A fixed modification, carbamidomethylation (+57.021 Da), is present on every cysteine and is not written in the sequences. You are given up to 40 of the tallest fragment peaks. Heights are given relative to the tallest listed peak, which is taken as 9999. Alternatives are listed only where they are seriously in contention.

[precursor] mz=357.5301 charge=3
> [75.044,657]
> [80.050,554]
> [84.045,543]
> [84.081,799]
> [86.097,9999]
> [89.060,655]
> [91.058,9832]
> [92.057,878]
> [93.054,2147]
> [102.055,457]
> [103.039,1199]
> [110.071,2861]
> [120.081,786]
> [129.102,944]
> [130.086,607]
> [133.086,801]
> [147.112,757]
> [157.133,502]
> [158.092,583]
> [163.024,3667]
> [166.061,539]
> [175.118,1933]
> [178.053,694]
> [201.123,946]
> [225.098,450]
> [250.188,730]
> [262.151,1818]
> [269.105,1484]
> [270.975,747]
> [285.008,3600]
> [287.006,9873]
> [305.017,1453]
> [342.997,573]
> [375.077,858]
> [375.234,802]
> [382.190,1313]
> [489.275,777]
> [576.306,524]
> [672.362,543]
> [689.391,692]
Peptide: LMHLSNLSR
ID confidence: 99%
Next best: none in contention
Mods: none
Calculated monoisotopic mass: 1069.5702 Da
Mass error: -1.7 ppm
Residues whose order the peaks leave open: L1-H3
Labelled peaks:
- 86.097: L/I immonium
- 110.071: H immonium
- 158.092: y1-17
- 175.118: y1
- 262.151: y2
- 375.234: y3
- 382.190: b3
- 489.275: y4
- 576.306: y5
- 672.362: y6-17
- 689.391: y6

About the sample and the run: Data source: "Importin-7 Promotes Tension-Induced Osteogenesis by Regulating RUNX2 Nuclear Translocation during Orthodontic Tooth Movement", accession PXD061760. Sampled organism(s): Rattus norvegicus. Sample details: material: bone marrow mesenchymal stem cells (lysate); pull-down: IgG control; extract: immunoprecipitate. For digestion, trypsin was used. The data come from Q Exactive. Fragment m/z values are singly charged equivalents where a charge could be assigned, and as recorded otherwise.